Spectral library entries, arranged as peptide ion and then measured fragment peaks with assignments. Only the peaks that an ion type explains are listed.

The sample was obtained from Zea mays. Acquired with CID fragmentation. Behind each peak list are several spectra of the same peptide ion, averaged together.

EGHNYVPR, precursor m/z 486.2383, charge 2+
(252.104,2) int. HN
(255.140,7) y2-NH3
(272.166,16) y2
(296.130,2) a3
(306.114,12) b3-H2O
(309.124,2) int. GHN
(324.124,12) b3
(354.207,2) y3-NH3
(371.233,16) y3
(377.175,2) int. NYV
(384.686,3) y6-NH3 2+
(393.199,20) y6 2+
(410.171,3) a4
(413.197,1) y7-NH3 2+
(415.165,2) int. HNY
(420.156,14) b4-H2O
(421.710,9) y7 2+
(438.165,8) b4
(472.185,2) int. GHNY
(477.225,34) precursor-H2O 2+
(514.233,2) int. HNYV
(534.294,43) y4
(573.232,4) a5
(583.217,16) b5-H2O
(601.227,8) b5
(631.310,13) y5-NH3
(648.337,100) y5
(672.302,3) a6
(682.284,7) b6-H2O
(683.279,4) b6-H2O 13C
(700.294,6) b6
(785.395,7) y6
(842.413,4) y7
P(correct): 0.99